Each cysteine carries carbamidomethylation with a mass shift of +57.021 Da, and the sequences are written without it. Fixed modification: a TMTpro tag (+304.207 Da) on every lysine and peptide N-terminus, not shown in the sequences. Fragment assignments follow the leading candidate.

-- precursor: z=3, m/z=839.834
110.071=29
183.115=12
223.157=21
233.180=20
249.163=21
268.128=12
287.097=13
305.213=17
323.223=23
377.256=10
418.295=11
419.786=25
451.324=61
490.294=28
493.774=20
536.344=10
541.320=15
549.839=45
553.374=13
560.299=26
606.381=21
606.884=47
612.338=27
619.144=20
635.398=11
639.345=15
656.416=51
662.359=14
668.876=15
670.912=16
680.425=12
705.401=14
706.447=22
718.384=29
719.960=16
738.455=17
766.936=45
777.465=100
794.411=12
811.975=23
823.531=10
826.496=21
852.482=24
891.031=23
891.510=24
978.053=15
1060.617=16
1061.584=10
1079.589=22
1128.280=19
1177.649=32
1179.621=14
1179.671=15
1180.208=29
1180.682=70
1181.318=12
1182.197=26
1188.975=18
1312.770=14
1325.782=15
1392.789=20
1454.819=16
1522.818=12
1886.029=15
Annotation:
- y1, 451.324
- y3, 680.425
- y8, 1079.589
- b2²⁺, 419.786
- b4²⁺, 549.839
- b5²⁺, 606.381
- b7²⁺, 719.960
- b8²⁺, 777.465
- b11²⁺, 891.031
- y8-H2O, 1061.584
- b4-NH3²⁺, 541.320
- whole tag, 305.213
Best hit: TKPYIQVDIGGGQTK
Confidence: 99%
Modifications: only the fixed ones
Chemical formula: C95[13C]21H192N22[15N]6O32
Monoisotopic mass: 2516.4784 Da
Matched intensity: 25%
Backbone bonds with an ion: 8 of 14
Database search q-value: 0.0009
From protein: Endoplasmic reticulum chaperone BiP (HSPA5, P11021)

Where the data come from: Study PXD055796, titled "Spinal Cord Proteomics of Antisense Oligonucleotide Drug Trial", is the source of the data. The sample derives from Homo sapiens. Conditions of this sample: run type: fraction series; material: spinal cord tissue; extract: high-pH reversed-phase peptide fraction; fraction: 24. Proteolytic enzyme: trypsin. Measured on Orbitrap Astral (HCD).